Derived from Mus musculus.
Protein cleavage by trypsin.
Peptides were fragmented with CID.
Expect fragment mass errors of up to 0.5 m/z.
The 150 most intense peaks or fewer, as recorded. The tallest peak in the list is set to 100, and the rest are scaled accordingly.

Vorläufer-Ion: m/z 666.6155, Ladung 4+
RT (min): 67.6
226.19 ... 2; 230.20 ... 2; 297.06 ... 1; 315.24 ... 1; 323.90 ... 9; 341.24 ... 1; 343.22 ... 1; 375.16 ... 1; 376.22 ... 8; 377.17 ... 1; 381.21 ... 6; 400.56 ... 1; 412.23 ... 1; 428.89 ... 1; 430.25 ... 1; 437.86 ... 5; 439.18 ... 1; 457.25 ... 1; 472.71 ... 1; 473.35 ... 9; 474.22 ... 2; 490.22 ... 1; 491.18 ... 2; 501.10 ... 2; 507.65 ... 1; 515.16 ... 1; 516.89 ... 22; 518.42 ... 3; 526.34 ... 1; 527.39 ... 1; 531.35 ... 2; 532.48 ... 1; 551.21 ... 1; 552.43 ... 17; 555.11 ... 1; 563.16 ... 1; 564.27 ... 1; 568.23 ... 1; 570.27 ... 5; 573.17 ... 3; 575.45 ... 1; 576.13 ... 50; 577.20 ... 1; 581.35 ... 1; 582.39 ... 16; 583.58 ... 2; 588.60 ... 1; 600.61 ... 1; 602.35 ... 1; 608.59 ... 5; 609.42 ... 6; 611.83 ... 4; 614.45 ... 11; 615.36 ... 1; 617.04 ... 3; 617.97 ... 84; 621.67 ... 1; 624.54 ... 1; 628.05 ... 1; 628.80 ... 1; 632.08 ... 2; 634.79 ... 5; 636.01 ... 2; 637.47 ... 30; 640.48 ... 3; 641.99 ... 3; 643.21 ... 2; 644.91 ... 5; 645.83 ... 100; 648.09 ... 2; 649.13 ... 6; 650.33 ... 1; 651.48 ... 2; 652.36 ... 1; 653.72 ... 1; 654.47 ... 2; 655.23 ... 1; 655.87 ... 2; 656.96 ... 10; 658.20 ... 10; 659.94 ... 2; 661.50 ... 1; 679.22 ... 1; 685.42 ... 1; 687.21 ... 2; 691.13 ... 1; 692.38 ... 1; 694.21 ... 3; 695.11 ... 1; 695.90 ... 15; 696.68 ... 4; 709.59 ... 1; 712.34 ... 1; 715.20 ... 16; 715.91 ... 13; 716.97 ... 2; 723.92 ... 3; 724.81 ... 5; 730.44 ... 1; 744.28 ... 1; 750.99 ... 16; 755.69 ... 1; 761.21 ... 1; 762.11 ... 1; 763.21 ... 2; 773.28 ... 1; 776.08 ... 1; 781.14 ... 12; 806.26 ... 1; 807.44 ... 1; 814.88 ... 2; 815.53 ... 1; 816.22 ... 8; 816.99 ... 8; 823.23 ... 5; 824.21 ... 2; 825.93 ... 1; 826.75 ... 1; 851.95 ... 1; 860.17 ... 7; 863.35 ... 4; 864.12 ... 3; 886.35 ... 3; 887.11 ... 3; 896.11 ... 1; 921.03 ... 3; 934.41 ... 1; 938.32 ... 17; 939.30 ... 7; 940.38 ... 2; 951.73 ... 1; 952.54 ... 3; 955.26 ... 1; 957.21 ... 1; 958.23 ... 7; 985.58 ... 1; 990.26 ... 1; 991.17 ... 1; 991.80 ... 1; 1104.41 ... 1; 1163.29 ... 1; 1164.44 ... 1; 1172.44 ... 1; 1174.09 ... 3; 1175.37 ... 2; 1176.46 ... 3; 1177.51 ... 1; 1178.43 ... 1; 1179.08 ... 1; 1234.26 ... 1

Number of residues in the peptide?
Peptide length = 21 residues.

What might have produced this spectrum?
#1 (+229.16)-TVTYEDPQAVGGLASALDNRK(+229.16) - almost certain, 99%

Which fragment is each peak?
  376.22 y1
  323.90 y3^2
  381.21 y4^2
  437.86 y5^2
  473.35 y6^2
  516.89 y7^2
  552.43 y8^2
  637.47 y10^2
  750.99 y13^2
  576.13 y15^3
  921.03 y16^2
  614.45 y16^3
  531.35 b3
  938.32 b6
  582.39 b8^2
  617.97 b9^2
  695.90 b11^2
  781.14 b13^2
  860.17 b15^2
  656.96 y11-H2O^2
  715.20 y12^2 or b12-H2O^2
  377.17 y1 13C
  939.30 b6 13C

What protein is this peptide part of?
TOM1-like protein 2 (Tom1l2, Q5SRX1), residues 401 to 421.

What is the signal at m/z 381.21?
m/z 381.21 = y4^2; the last 4 residues (DNRK), charge 2+.

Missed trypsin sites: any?
After R20; 1 in total.